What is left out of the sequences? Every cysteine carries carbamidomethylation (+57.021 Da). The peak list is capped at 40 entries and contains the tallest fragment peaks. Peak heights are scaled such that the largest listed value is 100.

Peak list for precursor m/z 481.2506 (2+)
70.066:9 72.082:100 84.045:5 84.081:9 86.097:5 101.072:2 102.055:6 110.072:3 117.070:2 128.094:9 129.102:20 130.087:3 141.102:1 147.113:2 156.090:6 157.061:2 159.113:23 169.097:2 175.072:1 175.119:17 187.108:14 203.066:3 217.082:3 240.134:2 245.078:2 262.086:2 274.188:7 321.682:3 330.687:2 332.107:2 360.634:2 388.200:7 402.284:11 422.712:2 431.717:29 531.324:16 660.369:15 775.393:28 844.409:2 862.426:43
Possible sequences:
* VSDEEKVR	0.99
Molecular formula: C39H68N12O16
Error: -1.0 ppm
Protein: F-actin-capping protein subunit alpha-1 (Capza1, P47753)
Species: Mus musculus
Observed mass: 960.487 Da
Order not fixed by the main ion series: none
Interpreted peaks: 72.08 [imm. V], 84.05 [imm. E-18], 84.08 [imm. K-17], 102.06 [imm. E], 159.11 [a2], 169.10 [b2-18], 175.07 [int(SD-28)], 175.12 [y1], 187.11 [b2], 203.07 [int(SD)], 217.08 [int(DE-28)], 245.08 [int(DE)], 274.19 [y2], 321.68 [y5-18^2+], 330.69 [y5^2+], 332.11 [int(SDE)], 388.20 [y6^2+], 402.28 [y3], 422.71 [y7-18^2+], 431.72 [y7^2+], 531.32 [y4], 660.37 [y5], 775.39 [y6], 844.41 [y7-18], 862.43 [y7]

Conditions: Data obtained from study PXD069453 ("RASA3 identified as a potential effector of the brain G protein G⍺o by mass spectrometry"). The material is from Mus musculus. Protease: trypsin. Recorded on Q Exactive Plus.